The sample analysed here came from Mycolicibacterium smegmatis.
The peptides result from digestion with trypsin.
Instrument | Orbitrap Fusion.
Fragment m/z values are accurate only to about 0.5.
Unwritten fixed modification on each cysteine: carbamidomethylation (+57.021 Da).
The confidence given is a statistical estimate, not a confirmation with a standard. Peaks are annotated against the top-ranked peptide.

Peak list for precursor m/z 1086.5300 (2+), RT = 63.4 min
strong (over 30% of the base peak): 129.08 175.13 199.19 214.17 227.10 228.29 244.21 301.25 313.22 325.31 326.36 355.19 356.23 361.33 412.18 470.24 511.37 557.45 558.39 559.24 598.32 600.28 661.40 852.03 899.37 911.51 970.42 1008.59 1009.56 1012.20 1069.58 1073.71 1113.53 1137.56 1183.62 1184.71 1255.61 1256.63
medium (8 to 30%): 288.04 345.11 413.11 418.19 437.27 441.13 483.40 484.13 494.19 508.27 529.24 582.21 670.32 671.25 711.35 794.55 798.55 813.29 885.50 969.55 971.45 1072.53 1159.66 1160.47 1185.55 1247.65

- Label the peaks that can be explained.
  1255.61: y12, 661.40: y6, 175.13: y1, 1113.53: y10, 1184.71: y11, 911.51: y8, 199.19: b2-H2O, 557.45: y10^2, 361.33: y3, 600.28: b6-H2O, 1256.63: y12 13C, 899.37: b9-H2O, 529.24: b5-H2O, 418.19: a4, 969.55: y19-H2O^2, 1185.55: y11 13C, 345.11: b3

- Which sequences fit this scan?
  1) TDQTTADALAATTHLAQTADR (near certain)

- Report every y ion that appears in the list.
  y1, y3, y6, y8, y10, y11 and y12.

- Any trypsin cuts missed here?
  There are none.

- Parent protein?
  Luciferase-like monooxygenase (MSMEI_4902, I7GDC7), residues 13 to 33.